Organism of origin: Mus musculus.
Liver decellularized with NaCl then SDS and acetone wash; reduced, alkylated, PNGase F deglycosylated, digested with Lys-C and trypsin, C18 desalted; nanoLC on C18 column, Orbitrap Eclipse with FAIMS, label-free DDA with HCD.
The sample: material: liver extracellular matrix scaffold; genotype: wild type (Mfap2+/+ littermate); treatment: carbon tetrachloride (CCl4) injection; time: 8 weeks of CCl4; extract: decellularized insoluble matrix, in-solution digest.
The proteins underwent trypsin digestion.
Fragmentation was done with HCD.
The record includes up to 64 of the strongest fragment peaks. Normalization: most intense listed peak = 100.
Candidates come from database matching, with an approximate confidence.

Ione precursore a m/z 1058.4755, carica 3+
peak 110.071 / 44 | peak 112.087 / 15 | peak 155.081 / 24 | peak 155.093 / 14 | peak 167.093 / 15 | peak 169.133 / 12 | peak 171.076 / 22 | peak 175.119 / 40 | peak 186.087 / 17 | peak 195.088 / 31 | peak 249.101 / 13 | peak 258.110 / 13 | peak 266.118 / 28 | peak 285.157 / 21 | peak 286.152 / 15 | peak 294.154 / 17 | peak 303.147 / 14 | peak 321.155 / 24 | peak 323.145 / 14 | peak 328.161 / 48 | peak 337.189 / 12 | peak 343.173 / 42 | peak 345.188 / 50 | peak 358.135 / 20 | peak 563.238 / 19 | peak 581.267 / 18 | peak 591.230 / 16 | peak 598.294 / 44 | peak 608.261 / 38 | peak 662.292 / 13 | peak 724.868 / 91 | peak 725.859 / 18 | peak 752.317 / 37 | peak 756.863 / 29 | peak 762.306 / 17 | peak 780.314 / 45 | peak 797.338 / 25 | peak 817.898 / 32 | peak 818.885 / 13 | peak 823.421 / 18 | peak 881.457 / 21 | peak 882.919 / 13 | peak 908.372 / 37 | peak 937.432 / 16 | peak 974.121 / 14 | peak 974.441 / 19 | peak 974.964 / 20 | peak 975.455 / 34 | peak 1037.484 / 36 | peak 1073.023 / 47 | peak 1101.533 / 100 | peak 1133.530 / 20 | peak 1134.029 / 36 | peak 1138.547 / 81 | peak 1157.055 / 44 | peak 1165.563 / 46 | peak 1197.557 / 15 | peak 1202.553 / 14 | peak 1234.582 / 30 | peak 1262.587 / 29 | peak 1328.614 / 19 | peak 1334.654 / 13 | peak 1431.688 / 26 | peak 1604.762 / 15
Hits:
* GDQGPMGHQGPVGQEGEPGRP[Oxidation]GSP[Oxidation]GLP[Oxidation]GM[Oxidation]P[Oxidation]GR: 0.30
* something unlisted: 0.70
Measured neutral mass: 3172.405 Da
Matched peaks: [(110.071, "imm(H)"), (112.087, "imm(R-NH3)"), (175.119, "y1"), (258.110, "int. P[Oxidation]GS"), (285.157, "int. VGQ"), (323.145, "int. GHQ"), (328.161, "y3-NH3"), (345.188, "y3"), (358.135, "b4"), (581.267, "b12++"), (598.294, "y6-CH4SO"), (608.261, "int. PMGHQG"), (662.292, "y6"), (724.868, "y15-CH4SO++"), (752.317, "a8"), (756.863, "y15++"), (762.306, "b8-H2O"), (780.314, "b8"), (908.372, "b9"), (1101.533, "y23-CH4SO++"), (1133.530, "y23++"), (1134.029, "y23++ iso1"), (1138.547, "y12-CH4SO"), (1165.563, "y24-CH4SO++"), (1197.557, "y24++"), (1202.553, "y12")]